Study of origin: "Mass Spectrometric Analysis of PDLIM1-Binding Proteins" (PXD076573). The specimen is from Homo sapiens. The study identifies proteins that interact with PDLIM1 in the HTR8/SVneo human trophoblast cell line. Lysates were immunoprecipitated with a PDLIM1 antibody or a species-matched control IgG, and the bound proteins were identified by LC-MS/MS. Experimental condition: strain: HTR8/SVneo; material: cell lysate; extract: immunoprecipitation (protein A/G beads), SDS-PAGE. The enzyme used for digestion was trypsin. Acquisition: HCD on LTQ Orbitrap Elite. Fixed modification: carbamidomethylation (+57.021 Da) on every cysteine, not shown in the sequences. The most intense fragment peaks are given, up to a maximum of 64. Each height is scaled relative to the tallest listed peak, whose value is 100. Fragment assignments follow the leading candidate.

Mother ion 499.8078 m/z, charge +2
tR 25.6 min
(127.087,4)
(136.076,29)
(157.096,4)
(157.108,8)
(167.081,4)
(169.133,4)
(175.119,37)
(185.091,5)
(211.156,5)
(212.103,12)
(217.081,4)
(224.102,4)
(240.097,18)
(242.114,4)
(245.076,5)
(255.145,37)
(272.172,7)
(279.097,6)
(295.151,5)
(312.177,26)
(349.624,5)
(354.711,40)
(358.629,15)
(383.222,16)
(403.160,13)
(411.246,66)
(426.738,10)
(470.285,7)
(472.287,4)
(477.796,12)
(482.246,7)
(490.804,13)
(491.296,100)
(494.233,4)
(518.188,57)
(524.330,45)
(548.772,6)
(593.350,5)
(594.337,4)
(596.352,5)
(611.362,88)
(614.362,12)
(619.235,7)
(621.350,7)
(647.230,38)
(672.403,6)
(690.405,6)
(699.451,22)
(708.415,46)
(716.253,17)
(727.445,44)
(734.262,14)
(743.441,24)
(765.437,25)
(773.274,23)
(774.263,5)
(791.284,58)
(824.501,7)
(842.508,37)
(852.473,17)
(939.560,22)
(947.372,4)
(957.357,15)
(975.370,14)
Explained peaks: 175.119 = y1+, 272.172 = y2+, 672.403 = y6+, 743.441 = y7+, 614.362 = b6+, 727.445 = b7+, 824.501 = b8+, 157.108 = y1-H2O+, 255.145 = y2-NH3+, 596.352 = b6-H2O+, 699.451 = a7+, 490.804 = prec-H2O++, 491.296 = prec-NH3++
Best match: VRATSVLPR, probability 90%; RVATSVLPR, probability 5%
The peaks leave doubt about the order of one residue pair.
Theoretical neutral mass: 997.6033 Da; Precursor error: -2.2 ppm; Matched intensity: 26%; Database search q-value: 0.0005; Protein match: Spermatogenesis-associated protein 7 (SPATA7, Q9P0W8); Protein's organism: Homo sapiens; Precursor neutral mass: 997.601 Da; Residues whose order the peaks leave open: V1-R2, T4-V6